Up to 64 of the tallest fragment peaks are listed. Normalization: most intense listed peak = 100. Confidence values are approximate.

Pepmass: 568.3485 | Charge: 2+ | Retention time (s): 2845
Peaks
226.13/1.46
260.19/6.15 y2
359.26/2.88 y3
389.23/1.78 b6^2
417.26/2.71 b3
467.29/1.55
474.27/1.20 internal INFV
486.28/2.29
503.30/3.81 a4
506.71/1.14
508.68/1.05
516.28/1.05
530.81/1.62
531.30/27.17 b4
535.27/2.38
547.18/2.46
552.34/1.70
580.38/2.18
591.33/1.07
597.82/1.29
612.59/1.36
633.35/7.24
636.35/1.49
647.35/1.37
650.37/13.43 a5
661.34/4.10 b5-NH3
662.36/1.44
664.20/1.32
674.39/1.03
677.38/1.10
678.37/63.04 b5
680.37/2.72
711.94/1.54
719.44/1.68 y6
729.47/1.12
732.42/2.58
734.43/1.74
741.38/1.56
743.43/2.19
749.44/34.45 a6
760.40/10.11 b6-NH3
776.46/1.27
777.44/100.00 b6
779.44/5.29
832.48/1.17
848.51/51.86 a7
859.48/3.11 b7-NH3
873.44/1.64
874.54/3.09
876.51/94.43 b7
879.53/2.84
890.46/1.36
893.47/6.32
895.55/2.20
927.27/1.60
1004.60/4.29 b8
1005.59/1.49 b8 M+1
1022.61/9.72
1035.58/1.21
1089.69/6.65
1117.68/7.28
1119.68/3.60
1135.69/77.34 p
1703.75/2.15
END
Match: RFINFVVKL [99%]
Calculated monoisotopic mass: 1134.6913 Da
Precursor error: -7.8 ppm
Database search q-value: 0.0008
Source protein: N-acetylneuraminate lyase (NPL, Q9BXD5)
Taxon: Homo sapiens
Measured neutral mass: 1134.682 Da

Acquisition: Organism(s): Homo sapiens. The study maps the HLA class I immunopeptidome of mesothelioma to find candidate vaccine antigens such as cancer-testis antigens, endogenous retrovirus peptides and modified peptides. This deposit holds four pleural effusion cell samples, one per patient with epithelioid mesothelioma, each analysed once; there is no control group. The sample: material: pleural effusion cells; clinical group: epithelioid malignant pleural mesothelioma; extract: HLA class I peptides (W6/32 immunoprecipitation). Was there a digestion step? No, the peptides were measured without protease treatment. Acquisition was done on Bruker Daltonics timsTOF series.